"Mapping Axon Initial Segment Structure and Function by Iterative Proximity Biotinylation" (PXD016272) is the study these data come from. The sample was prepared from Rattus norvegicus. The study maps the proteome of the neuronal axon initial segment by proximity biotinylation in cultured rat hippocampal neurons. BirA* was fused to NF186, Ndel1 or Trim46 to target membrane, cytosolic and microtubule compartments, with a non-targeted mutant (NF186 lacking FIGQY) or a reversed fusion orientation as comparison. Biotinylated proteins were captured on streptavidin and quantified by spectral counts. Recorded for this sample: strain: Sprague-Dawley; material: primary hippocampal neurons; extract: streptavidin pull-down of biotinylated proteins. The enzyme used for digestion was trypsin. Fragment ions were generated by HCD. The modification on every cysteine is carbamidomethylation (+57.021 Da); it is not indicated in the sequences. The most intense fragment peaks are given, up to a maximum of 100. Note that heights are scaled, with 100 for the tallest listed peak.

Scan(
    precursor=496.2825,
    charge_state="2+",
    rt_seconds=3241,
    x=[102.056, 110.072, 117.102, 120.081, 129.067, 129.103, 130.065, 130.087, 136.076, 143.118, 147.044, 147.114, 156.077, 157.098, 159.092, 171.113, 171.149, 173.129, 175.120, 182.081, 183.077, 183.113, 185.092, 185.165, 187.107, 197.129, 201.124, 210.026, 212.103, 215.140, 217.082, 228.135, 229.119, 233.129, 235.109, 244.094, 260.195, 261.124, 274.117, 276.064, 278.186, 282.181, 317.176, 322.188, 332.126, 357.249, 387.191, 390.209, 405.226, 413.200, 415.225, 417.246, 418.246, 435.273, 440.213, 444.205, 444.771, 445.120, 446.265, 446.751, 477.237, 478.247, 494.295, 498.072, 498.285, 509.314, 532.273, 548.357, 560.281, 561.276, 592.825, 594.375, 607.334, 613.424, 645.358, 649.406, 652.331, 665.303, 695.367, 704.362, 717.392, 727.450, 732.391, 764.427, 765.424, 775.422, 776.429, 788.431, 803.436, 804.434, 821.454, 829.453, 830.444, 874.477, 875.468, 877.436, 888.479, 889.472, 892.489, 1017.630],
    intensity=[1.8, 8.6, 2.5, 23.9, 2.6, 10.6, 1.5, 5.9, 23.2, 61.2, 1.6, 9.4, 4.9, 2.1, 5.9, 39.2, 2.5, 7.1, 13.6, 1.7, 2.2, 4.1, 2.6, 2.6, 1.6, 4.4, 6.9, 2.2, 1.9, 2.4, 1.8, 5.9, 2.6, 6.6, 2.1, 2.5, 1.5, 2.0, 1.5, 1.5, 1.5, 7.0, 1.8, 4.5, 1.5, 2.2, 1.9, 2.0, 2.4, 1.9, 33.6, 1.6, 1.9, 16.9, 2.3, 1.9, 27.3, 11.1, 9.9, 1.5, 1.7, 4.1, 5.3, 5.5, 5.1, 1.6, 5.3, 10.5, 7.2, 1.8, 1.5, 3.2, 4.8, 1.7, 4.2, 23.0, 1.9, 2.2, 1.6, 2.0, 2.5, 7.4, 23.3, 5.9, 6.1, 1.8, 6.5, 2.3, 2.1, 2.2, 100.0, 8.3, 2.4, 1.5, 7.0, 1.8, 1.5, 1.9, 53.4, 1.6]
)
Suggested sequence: VAGDTIIFR
P(correct): 99%
Calculated mass: 990.5498 Da; Matched intensity: 52%; Bonds covered: 8 of 8
Peaks accounted for: 120.08: F immonium; 129.07: internal AG; 143.12: a2; 171.11: b2; 175.12: y1; 197.13: internal TI-H2O; 215.14: internal TI; 217.08: internal DT; 228.14: b3; 244.09: internal AGD; 322.19: y2; 387.19: internal GDTI; 418.25: y3-NH3; 435.27: y3; 444.21: b5; 446.75: y8++; 548.36: y4; 649.41: y5; 764.43: y6; 803.44: y7-H2O; 804.43: y7-NH3; 821.45: y7; 874.48: y8-H2O; 875.47: y8-NH3; 892.49: y8